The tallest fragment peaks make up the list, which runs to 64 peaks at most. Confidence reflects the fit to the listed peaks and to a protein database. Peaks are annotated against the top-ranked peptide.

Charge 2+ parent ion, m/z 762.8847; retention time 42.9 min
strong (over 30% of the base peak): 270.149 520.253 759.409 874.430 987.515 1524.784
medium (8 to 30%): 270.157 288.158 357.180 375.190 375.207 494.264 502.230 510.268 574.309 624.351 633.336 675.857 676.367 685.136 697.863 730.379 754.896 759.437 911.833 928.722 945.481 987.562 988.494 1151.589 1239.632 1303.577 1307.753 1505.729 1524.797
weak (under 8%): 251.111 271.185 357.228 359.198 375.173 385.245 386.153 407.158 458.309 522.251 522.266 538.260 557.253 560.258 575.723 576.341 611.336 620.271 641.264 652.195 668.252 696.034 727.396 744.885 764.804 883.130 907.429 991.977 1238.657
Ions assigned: 458.309 is y(4); 759.409 is y(7); 874.430 is y(8); 987.515 is y(9); 494.264 is y(9)^2; 675.857 is y(12)^2; 288.158 is b(3); 375.190 is b(4); 538.260 is b(5); 270.149 is b(3)-18; 357.180 is b(4)-18; 520.253 is b(5)-18; 633.336 is b(6)-18
Suggested sequence: SSISYIDGDEGILR 99%
Modified residues: none; Formula: C65H105N17O25; Monoisotopic mass: 1523.7468 Da; Mass error: +5.3 ppm; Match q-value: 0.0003; Measured neutral mass: 1523.755 Da; Residues the ladder does not order: G8-E10, G11-R14

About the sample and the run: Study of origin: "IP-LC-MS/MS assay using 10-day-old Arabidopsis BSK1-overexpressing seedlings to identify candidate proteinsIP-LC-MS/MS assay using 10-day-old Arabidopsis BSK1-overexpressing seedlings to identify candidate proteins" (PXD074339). The biological material was derived from Arabidopsis thaliana. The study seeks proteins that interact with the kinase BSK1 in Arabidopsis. The sample: material: seedlings; time: 10 days; extract: anti-GFP immunoprecipitation. enzyme=trypsin. The instrument was timsTOF Pro, and the fragmentation method was CID.